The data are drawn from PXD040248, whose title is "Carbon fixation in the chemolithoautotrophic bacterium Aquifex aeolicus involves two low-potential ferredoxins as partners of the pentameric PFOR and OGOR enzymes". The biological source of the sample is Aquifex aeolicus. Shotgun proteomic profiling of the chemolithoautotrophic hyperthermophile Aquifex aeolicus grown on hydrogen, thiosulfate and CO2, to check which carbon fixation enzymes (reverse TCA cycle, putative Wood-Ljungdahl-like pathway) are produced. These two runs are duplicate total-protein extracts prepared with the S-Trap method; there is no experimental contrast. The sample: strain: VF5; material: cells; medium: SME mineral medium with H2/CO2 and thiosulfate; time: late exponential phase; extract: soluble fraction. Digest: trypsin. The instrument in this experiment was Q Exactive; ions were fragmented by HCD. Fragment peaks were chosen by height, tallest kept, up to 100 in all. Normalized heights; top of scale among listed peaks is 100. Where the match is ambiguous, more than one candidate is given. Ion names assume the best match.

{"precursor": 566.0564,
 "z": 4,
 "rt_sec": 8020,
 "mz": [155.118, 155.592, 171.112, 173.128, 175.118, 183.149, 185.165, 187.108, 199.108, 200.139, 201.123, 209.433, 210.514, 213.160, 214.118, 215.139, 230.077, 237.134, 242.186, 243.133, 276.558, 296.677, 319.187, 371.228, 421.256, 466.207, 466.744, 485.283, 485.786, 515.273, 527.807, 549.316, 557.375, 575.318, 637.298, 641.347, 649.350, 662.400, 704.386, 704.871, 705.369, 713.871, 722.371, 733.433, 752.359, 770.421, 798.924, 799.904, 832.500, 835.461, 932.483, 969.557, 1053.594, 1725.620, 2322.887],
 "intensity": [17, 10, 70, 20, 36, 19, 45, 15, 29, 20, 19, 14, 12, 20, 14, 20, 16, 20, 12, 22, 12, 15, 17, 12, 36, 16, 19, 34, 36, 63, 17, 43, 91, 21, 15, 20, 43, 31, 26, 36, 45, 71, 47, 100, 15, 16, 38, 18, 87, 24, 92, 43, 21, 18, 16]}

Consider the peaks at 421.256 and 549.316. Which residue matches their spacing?
Peak-to-peak difference 128.060; matches glutamine (Q), residue mass 128.059.

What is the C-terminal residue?
Arginine (R).

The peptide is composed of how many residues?
Peptide length = 19 residues.

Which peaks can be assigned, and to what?
733.433 is y6, 832.500 is y7, 713.871 is y12^2, 171.112 is int(GL), 705.369 is y12-H2O^2 isotope, 649.350 is y11^2, 549.316 is y4, 969.557 is y8, 798.924 is y14^2, 704.871 is y12-H2O^2, 421.256 is y3, 485.786 is y8^2 isotope, 175.118 is y1, 485.283 is y8^2, 662.400 is y5, 835.461 is b7, 243.133 is int(LE), 237.134 is int(VH), 215.139 is int(LE-CO), 770.421 is y13^2, 230.077 is int(ND), 371.228 is b3, 242.186 is b2

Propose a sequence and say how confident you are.
LKEFFGLENDVHVAIQFVR, probability 0.99